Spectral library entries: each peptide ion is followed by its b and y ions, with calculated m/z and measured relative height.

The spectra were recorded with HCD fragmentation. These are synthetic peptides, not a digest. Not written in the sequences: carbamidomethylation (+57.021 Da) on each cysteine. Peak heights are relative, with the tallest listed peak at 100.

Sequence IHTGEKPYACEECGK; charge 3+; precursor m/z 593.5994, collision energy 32
147.113(19) "y1" | 204.134(20) "y2" | 251.150(99) "b2" | 352.198(14) "b3"
364.165(20) "y3" | 493.208(15) "y4" | 538.262(7) "b5" | 557.221(16) "y9²⁺"
621.268(11) "y10²⁺" | 622.250(17) "y5" | 714.300(27) "y12²⁺" | 764.824(100) "y13²⁺"
782.281(29) "y6" | 853.318(21) "y7" | 1016.381(9) "y8" | 1113.434(51) "y9"

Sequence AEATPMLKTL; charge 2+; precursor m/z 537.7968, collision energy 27
132.102(5) "y1" | 201.087(67) "b2" | 233.150(12) "y2" | 272.124(34) "b3"
351.715(28) "y6²⁺" | 361.245(17) "y3" | 373.172(37) "b4" | 402.238(7) "y7²⁺"
421.726(1) "b8²⁺" | 437.757(1) "y8²⁺" | 472.250(2) "b9²⁺" | 474.329(7) "y4"
502.278(1) "y9²⁺" | 601.265(1) "b6" | 605.369(3) "y5" | 702.422(100) "y6"
714.349(4) "b7" | 803.470(15) "y7" | 842.444(2) "b8" | 874.507(24) "y8"
943.492(4) "b9" | 1003.549(1) "y9"

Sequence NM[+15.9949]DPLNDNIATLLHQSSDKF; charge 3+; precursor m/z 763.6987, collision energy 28
166.086(6) "y1" | 262.086(43) "b2" | 294.181(7) "y2" | 377.113(30) "b3"
409.208(1) "y3" | 424.698(2) "y7²⁺" | 474.165(1) "b4" | 481.241(1) "y8²⁺"
496.240(2) "y4" | 537.783(2) "y9²⁺" | 583.272(6) "y5" | 587.249(2) "b5"
588.306(4) "y10²⁺" | 623.825(5) "y11²⁺" | 680.367(2) "y12²⁺" | 701.292(2) "b6"
711.331(5) "y6" | 737.388(6) "y13²⁺" | 794.902(10) "y14²⁺" | 816.319(2) "b7"
848.390(12) "y7" | 851.923(18) "y15²⁺" | 908.465(10) "y16²⁺" | 930.362(5) "b8"
956.992(100) "y17²⁺" | 961.474(7) "y8" | 998.457(2) "b18²⁺" | 1014.505(45) "y18²⁺"
1074.558(4) "y9" | 1175.605(7) "y10" | 1246.643(10) "y11" | 1473.770(2) "y13"

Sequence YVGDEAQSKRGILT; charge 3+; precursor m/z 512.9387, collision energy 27
120.066(6) "y1" | 233.150(4) "y2" | 263.139(32) "b2" | 320.160(1) "b3"
387.745(1) "y7²⁺" | 403.255(1) "y4" | 435.187(1) "b4" | 451.775(1) "y8²⁺"
487.293(5) "y9²⁺" | 551.814(10) "y10²⁺" | 559.356(2) "y5" | 609.328(3) "y11²⁺"
637.839(100) "y12²⁺" | 687.373(13) "y13²⁺" | 774.483(3) "y7" | 902.542(2) "y8"
973.579(1) "y9"